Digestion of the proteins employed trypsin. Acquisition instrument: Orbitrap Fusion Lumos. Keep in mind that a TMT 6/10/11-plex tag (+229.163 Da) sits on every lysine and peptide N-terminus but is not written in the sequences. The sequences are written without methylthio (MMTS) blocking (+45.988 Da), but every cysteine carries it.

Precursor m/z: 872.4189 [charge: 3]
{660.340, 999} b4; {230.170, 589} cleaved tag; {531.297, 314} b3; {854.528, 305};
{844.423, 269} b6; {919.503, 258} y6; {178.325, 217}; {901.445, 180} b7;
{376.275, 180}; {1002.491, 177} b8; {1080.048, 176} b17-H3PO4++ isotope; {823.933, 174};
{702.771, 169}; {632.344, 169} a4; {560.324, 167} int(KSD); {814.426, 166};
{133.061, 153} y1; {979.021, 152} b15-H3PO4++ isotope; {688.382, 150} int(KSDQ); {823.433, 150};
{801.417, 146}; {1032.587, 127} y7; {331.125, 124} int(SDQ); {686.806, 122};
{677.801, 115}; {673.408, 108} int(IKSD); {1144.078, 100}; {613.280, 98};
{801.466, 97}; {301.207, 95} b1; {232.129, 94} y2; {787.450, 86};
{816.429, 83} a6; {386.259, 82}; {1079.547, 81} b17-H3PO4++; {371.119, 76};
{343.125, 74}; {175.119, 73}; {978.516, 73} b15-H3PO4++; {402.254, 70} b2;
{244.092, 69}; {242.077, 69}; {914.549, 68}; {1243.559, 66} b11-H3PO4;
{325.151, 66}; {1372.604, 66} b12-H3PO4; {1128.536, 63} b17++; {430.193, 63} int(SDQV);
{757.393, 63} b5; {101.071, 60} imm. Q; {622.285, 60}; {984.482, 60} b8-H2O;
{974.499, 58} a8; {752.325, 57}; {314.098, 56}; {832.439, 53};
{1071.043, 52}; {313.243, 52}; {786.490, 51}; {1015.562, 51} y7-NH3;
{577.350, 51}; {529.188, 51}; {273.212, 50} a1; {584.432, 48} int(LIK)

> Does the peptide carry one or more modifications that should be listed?
Yes. Present: phosphorylation on S10.

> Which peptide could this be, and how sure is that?
ATEEPSGTGS[Phospho]DELIKSDQVN (probable, 95%)

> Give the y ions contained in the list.
y1, y2, y6 and y7.

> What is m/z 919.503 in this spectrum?
m/z 919.503, ion y6, the last 6 residues (KSDQVN), charge 1+.